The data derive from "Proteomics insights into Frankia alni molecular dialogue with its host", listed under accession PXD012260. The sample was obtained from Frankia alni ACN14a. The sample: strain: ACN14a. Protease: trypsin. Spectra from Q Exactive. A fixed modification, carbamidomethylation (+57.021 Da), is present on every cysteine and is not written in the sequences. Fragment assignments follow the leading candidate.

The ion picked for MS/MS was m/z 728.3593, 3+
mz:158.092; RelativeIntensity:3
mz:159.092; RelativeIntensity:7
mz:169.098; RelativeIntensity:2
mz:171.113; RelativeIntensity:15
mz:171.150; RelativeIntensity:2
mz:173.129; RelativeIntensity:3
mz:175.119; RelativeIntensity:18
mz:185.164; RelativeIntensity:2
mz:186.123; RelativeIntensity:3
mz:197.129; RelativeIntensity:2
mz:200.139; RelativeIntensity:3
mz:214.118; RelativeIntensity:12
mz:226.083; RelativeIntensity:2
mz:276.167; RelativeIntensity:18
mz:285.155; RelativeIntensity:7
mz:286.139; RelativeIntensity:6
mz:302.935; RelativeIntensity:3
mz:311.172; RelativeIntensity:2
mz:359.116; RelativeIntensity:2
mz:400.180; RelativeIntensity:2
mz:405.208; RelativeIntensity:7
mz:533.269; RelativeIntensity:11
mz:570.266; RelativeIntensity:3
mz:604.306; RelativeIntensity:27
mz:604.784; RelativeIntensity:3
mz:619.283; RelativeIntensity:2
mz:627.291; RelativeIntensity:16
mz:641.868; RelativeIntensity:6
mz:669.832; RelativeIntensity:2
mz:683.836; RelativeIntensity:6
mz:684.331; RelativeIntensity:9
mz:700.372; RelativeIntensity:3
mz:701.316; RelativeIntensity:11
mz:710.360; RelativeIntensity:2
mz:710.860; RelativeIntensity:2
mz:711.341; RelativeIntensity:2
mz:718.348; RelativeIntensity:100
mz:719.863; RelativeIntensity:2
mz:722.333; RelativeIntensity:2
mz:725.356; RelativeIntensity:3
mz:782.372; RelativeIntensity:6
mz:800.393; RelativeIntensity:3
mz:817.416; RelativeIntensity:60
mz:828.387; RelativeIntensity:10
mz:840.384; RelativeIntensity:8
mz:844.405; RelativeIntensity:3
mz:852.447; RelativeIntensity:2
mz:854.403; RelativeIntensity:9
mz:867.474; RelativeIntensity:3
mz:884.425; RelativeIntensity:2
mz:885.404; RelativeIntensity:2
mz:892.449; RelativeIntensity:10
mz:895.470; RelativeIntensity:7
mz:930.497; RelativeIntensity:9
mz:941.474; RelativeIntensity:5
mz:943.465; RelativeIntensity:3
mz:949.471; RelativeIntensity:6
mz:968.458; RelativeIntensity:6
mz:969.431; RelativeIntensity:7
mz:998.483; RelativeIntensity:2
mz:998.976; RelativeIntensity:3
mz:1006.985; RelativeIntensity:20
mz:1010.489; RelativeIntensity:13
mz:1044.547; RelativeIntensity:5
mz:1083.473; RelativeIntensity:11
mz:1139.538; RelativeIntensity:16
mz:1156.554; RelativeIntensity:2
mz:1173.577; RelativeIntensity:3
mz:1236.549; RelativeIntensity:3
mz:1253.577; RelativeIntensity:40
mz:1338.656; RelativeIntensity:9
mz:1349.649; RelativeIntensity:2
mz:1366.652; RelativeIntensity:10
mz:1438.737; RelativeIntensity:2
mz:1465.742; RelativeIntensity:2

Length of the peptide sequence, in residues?
It contains 19 residues.

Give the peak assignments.
mz,ion
158.092,y1-NH3
171.113,b2
175.119,y1
186.123,int. VN-CO
214.118,int. VN
276.167,y2
285.155,int. VNA
286.139,b3
400.180,b4
405.208,y3
533.269,y4
570.266,b10++
604.306,y5
627.291,b11++
683.836,b12++
684.331,b12++ isotope
701.316,y6-NH3
718.348,y6
782.372,b7
800.393,y7-NH3
817.416,y7
867.474,a8
892.449,y15++
895.470,b8
930.497,y8
949.471,y16++
998.483,y17-NH3++
998.976,y17-NH3++ isotope
1006.985,y17++
1010.489,b9
1044.547,y9
1139.538,b10
1156.554,y10-NH3
1173.577,y10
1236.549,b11-NH3
1253.577,b11
1338.656,a12
1349.649,b12-NH3
1366.652,b12
1465.742,b13

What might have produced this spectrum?
AVDNPREIDENLVNAQETR (high)

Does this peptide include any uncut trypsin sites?
Yes; the enzyme missed 1, after R6.

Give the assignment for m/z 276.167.
The m/z 276.167 peak is y2, meaning the last 2 residues (TR), charge 1+.

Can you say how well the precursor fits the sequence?
Computed m/z 728.3611, giving -2.5 ppm error.

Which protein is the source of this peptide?
DNA topoisomerase 1 (topA, Q0RBI4), residues 176 to 194.